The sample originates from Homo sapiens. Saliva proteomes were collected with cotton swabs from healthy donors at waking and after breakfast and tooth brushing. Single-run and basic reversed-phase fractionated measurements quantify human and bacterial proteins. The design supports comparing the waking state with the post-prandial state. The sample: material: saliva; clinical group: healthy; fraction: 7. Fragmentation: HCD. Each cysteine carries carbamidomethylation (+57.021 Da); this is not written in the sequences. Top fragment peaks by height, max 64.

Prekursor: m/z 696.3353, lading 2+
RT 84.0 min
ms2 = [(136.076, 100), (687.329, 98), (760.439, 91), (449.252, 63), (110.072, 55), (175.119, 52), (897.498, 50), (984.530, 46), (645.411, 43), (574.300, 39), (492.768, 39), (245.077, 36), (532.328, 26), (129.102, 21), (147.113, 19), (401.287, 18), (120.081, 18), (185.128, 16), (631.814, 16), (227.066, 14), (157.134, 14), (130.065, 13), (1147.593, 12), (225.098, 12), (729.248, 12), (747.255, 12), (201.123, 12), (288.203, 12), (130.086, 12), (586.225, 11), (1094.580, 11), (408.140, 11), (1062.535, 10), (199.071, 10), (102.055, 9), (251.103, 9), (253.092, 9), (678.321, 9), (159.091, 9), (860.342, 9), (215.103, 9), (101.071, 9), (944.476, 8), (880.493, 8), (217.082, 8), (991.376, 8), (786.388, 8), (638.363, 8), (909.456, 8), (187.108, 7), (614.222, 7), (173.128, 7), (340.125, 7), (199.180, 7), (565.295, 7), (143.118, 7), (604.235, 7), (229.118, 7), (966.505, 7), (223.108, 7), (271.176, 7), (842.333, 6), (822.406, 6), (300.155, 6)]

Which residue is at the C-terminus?
Arginine, symbol R.

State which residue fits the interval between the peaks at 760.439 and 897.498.
The spacing comes out at 137.059. That corresponds to histidine (H), residue mass 137.059.

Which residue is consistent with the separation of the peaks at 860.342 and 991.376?
The gap equals 131.034 and corresponds to methionine (M), which has a residue mass of 131.040.

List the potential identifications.
1. EDYSHDLMLLR: 99%

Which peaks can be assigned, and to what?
{"136.076": "immonium Y", "687.329": "prec-H2O++", "760.439": "y6", "449.252": "y7++", "110.072": "immonium H", "175.119": "y1", "897.498": "y7", "984.530": "y8", "645.411": "y5", "574.300": "y9++", "492.768": "y8++", "245.077": "b2", "532.328": "y4", "401.287": "y3", "631.814": "y10++", "227.066": "b2-H2O", "1147.593": "y9", "225.098": "SH internal", "729.248": "b6-H2O", "747.255": "b6", "201.123": "DL-CO internal", "288.203": "y2", "408.140": "b3", "102.055": "a1", "251.103": "YS internal", "253.092": "HD internal", "860.342": "b7", "217.082": "a2", "991.376": "b8", "614.222": "b5-H2O", "340.125": "SHD internal", "565.295": "y9-H2O++", "229.118": "DL internal", "223.108": "YS-CO internal", "271.176": "y2-NH3", "842.333": "b7-H2O"}